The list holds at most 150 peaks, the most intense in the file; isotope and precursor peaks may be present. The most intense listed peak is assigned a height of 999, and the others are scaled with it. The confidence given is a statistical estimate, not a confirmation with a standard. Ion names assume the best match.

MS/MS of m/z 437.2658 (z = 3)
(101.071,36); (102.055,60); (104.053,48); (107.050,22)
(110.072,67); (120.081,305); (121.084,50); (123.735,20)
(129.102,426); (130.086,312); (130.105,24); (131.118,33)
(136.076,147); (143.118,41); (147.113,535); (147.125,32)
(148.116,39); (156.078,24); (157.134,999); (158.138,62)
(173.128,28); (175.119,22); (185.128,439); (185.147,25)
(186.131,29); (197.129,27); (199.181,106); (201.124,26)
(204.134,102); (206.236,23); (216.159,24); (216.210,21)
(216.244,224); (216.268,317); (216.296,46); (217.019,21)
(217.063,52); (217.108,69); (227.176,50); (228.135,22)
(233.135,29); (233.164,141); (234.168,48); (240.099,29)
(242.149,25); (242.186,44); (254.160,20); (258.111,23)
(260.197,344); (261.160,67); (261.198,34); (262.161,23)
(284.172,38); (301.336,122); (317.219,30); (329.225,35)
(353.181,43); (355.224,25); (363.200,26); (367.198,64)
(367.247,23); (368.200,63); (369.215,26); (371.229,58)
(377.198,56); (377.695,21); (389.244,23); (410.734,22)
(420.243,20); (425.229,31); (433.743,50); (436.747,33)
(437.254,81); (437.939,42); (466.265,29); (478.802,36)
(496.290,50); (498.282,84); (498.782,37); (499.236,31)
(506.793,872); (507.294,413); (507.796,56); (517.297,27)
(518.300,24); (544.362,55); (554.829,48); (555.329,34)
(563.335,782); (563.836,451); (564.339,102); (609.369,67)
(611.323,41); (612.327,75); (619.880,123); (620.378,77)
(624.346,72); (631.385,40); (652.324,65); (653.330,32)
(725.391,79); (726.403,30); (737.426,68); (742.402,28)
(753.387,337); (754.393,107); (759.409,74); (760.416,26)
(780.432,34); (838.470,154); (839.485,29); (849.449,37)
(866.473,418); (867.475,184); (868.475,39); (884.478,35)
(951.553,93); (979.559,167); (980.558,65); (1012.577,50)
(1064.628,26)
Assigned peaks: [(147.113, "y1"), (260.197, "y2"), (517.297, "y4"), (1012.577, "y8"), (506.793, "y8 2+"), (563.335, "y9 2+"), (619.880, "y10 2+"), (185.128, "b2"), (129.102, "y1-H2O"), (130.086, "y1-NH3"), (242.186, "y2-H2O"), (371.229, "y3-H2O"), (742.402, "y6-NH3"), (498.282, "y8-NH3 2+"), (157.134, "a2"), (199.181, "int(LL-CO)"), (227.176, "int(LL)"), (240.099, "int(EQ-H2O)"), (254.160, "int(PR)"), (258.111, "int(EQ)"), (367.247, "int(LPR)"), (496.290, "int(PRLE)"), (624.346, "int(PRLEQ)"), (753.387, "int(PRLEQE)"), (101.071, "imm Q"), (102.055, "imm E"), (130.105, "y1-H2O iso1"), (148.116, "y1 iso1"), (158.138, "a2 iso1"), (186.131, "b2 iso1"), (261.198, "y2 iso1"), (498.782, "y8-NH3 2+ iso1"), (507.294, "y8 2+ iso1"), (507.796, "y8 2+ iso2"), (563.836, "y9 2+ iso1"), (564.339, "y9 2+ iso2"), (620.378, "y10 2+ iso1"), (754.393, "int(PRLEQE) iso1")]
Putative peptide: ALLPRLEQELK (prob. 0.99)
PTMs: none; Chemical formula: C59H104N16O17; Protein: DCN1-like protein 2 (Dcun1d2, Q8BZJ7); Residues whose order the peaks leave open: P4-E7, Q8-E9

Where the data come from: This sample is of Mus musculus origin. Recorded for this sample: strain: C57BL/10J; extract: SDS lysate, MED FASP LysC and trypsin digest. The peptides result from digestion with trypsin. Fragmentation by HCD; spectra measured on Q Exactive HF.